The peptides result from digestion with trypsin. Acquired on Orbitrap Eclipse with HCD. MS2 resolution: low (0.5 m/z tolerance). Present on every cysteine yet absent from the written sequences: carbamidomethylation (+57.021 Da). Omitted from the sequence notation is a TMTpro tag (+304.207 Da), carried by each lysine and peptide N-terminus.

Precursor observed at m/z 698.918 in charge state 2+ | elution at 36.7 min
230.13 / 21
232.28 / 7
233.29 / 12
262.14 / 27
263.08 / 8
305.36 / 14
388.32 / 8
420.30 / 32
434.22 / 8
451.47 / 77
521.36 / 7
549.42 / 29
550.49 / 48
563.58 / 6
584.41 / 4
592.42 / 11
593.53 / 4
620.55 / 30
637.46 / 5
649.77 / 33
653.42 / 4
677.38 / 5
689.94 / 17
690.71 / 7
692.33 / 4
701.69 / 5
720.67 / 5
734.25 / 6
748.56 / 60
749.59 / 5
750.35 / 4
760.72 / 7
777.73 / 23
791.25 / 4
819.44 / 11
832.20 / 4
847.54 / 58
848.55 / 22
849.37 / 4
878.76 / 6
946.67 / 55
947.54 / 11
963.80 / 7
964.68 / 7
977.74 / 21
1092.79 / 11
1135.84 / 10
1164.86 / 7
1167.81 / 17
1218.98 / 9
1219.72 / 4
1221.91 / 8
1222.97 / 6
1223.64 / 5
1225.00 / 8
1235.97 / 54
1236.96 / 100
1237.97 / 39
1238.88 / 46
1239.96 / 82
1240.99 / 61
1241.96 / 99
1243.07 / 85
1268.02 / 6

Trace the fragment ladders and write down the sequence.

The precursor, m/z 698.918 with charge state 2+, has neutral mass 1395.821 Da.

Here is the y series, read from the C-terminus and starting from water plus a proton (19.018):
y1 451.47: +432.45 = K(+304.21)
y2 550.49: +99.02 = V
y3 649.77: +99.28 = V
y4 777.73: +127.96 = Q
y6 977.74: +200.01 = maybe A + E, or L/I + S, or T + V; order not shown
The gap from the last y ion to the whole peptide (MH+) is 419.09, which corresponds to D with the terminal +304.21

Starting from a proton (1.007), the b series reads from the N-terminus:
b1 420.30: +419.29 = D with the terminal +304.21
b2 549.42: +129.12 = E
b3 620.55: +71.13 = A
b4 748.56: +128.01 = Q
b5 847.54: +98.98 = V
b6 946.67: +99.13 = V
From the last b ion up to MH+ less water: 432.15 = K(+304.21)

Record: peptide DEAQVVK, matched; mass 1395.822 Da, calculated.

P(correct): 99%
Fragment assignments: 451.47: y1 | 748.56: b4 | 847.54: b5 | 946.67: b6 | 550.49: y2 | 649.77: y3 | 420.30: b1 | 620.55: b3 | 549.42: b2 | 777.73: y4 | 848.55: b5 M+1 | 977.74: y6 | 689.94: p-H2O^2 | 592.42: a3 | 947.54: b6 M+1 | 521.36: a2 | 760.72: y4-NH3 | 749.59: b4 M+1